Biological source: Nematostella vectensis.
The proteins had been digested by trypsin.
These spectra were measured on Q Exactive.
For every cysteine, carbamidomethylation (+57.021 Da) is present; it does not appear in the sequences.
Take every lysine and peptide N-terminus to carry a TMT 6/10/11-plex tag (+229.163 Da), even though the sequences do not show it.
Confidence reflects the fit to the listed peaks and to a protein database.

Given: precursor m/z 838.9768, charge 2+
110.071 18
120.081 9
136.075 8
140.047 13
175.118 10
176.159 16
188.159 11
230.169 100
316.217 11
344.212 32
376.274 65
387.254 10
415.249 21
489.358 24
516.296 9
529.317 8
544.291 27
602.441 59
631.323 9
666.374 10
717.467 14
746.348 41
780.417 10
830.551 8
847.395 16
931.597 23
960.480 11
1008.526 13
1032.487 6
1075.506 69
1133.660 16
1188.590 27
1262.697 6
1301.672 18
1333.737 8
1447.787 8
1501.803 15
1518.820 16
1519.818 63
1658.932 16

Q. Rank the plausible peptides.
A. NAESDTLDLLK (0.99)

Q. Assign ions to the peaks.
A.
intact tag 230.169
a1+ 316.217
b1+ 344.212
y1+ 376.274
a2+ 387.254
b2+ 415.249
y2+ 489.358
a3+ 516.296
b3+ 544.291
y3+ 602.441
b4+ 631.323
y4+ 717.467
b5+ 746.348
y5+ 830.551
b6+ 847.395
y6+ 931.597
b7+ 960.480
b8+ 1075.506
y8+ 1133.660
b9+ 1188.590
y9+ 1262.697
b10+ 1301.672
y10+ 1333.737

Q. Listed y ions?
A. y1, y2, y3, y4, y5, y6, y8, y9 and y10.